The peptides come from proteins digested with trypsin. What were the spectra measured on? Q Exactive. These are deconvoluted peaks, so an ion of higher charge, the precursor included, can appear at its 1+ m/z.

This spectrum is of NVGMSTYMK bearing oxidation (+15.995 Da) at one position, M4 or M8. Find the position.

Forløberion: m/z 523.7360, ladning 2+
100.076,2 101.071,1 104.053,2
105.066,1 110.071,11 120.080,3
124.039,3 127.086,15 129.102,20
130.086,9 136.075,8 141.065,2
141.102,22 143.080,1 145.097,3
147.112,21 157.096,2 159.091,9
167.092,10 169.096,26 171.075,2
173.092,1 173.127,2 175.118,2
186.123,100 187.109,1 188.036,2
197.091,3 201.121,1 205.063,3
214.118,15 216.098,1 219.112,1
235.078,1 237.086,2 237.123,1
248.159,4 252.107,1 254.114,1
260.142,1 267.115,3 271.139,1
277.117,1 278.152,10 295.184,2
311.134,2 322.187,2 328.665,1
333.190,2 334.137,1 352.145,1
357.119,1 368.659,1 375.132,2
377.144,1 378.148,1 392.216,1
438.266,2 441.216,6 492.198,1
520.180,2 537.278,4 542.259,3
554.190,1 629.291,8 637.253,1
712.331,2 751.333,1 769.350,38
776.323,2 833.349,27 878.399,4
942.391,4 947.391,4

With the modification at M4, the peptide reads NVGM(+15.99)STYMK. Agreement with y2 at 278.152, y3 at 441.216 and y5 at 629.291 is found for M4 but not for M8.

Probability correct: 0.99
Fragment assignments:
147.112: y1
278.152: y2
441.216: y3
542.259: y4
629.291: y5
776.323: y6
833.349: y7
214.118: b2
271.139: b3
129.102: y1-H2O
130.086: y1-NH3
260.142: y2-H2O
712.331: y6-CH4SO
769.350: y7-CH4SO
197.091: b2-NH3
254.114: b3-NH3
186.123: a2
157.096: int(VG)
205.063: int(GM(+15.99))
104.053: imm. M
136.075: imm. Y